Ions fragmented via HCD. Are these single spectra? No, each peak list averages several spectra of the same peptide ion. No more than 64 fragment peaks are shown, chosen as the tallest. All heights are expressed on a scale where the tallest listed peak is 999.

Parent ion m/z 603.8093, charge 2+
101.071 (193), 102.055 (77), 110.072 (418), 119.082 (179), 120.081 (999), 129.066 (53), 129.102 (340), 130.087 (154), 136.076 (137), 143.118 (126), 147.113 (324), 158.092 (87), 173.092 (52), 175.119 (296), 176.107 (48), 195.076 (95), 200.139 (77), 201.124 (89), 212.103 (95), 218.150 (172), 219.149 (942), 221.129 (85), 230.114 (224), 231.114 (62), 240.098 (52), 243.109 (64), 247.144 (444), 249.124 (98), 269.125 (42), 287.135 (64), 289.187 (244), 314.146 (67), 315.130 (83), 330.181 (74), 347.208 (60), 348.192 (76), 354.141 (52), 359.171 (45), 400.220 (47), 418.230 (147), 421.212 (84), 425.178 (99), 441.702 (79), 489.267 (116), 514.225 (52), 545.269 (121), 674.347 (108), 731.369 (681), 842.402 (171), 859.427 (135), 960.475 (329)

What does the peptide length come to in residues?
12 residues.

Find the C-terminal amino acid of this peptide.
The residue is lysine (K).

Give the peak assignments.
101.071 is immonium Q, 102.055 is immonium E, 120.081 is immonium F, 129.066 is GA internal, 129.102 is y1-H2O, 130.087 is y1-NH3, 147.113 is y1, 200.139 is y2-H2O, 201.124 is y2-NH3, 212.103 is TQ-H2O internal, 218.150 is y2, 219.149 is a2, 221.129 is FT-CO internal, 230.114 is TQ internal, 231.114 is FT-H2O internal, 243.109 is GAN internal, 247.144 is b2, 249.124 is FT internal, 269.125 is TQG-H2O internal, 287.135 is TQG internal, 289.187 is y3, 314.146 is GANA internal, 315.130 is NAE internal, 330.181 is b3-H2O, 348.192 is b3, 400.220 is y4-H2O, 418.230 is y4, 421.212 is y9-H2O++, 489.267 is y5, 545.269 is y11-H2O++, 674.347 is y7, 731.369 is y8, 842.402 is y9-NH3, 859.427 is y9, 960.475 is y10

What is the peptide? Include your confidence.
1. VFTQGANAEAAK | firm

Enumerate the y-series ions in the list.
y1, y2, y3, y4, y5, y7, y8, y9 and y10.

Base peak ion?
That's immonium F at m/z 120.081, in other words the immonium ion of phenylalanine.